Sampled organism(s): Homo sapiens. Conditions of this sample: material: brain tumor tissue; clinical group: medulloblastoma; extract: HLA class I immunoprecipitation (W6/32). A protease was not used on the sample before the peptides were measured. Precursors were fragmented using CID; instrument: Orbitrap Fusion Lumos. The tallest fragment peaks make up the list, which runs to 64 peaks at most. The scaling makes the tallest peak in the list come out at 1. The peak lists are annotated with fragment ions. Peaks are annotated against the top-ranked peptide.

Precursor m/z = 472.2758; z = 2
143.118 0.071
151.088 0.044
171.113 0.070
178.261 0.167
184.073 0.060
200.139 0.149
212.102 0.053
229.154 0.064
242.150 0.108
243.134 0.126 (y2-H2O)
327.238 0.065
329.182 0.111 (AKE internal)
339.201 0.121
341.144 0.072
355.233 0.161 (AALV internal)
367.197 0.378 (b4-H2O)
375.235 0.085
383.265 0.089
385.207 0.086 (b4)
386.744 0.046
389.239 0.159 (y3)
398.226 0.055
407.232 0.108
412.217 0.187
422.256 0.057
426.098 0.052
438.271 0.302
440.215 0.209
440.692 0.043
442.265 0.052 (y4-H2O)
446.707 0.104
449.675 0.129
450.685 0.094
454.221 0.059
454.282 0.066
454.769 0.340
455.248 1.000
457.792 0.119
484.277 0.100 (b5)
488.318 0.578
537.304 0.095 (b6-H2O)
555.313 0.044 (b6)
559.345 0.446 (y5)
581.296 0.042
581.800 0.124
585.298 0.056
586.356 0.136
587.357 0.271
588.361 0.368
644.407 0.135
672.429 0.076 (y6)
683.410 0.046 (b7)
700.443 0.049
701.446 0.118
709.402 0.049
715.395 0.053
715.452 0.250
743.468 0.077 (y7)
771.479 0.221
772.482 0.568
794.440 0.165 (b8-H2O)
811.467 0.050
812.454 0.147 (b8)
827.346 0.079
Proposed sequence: EAALVAKEL (prob. 99%)
Mods: none | Calculated mass: 942.5386 Da | Mass error: -1.6 ppm | Cleavages seen: 7 of 8 | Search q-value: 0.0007 | From protein: CAP-Gly domain-containing linker protein 3 (CLIP3, Q96DZ5) | Residues: 250-258 | Species: Homo sapiens | Measured neutral mass: 942.537 Da | Stretches of unproven order: E1-A2